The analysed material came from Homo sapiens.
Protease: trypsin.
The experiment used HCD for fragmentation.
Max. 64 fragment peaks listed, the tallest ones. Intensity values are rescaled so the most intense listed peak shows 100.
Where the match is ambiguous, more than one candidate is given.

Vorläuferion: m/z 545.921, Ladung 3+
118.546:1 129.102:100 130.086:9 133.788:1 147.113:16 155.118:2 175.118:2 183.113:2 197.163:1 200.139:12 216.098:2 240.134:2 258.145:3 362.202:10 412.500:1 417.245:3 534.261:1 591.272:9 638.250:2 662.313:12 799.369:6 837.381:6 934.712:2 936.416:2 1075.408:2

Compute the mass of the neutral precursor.
Evaluating 3 × (m/z − 1.00728) gives 1634.741 Da.

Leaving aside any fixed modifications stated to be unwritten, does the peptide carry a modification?
No, there is none to report.

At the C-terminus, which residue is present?
Lysine (K)

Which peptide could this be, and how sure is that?
AKNEQEHHAGGDSQK
Probability correct: 99%
Alternatives: none close

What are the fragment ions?
129.10: y1-H2O, 130.09: y1-NH3, 147.11: y1, 183.11: b2-NH3, 200.14: b2, 216.10: SQ internal, 258.15: y2-NH3, 362.20: y3, 591.27: y6, 662.31: y7, 799.37: y8, 837.38: b7, 936.42: y9

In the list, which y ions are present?
y1, y3, y6, y7, y8 and y9.

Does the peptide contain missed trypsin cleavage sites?
Count: 1. Location: after K2.